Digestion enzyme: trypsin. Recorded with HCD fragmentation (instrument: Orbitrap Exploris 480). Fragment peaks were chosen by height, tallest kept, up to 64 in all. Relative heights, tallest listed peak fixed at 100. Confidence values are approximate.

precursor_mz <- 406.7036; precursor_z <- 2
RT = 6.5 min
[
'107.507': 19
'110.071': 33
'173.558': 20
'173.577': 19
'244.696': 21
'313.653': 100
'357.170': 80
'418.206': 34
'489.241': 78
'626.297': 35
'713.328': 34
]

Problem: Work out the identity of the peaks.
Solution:
- 418.206: y3
- 489.241: y4
- 626.297: y5
- 313.653: y5++
- 713.328: y6
- 357.170: y6++
- 110.071: imm. H

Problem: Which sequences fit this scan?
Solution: VSHAENR
Certainty: high, 99%

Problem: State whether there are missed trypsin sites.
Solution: No site was missed.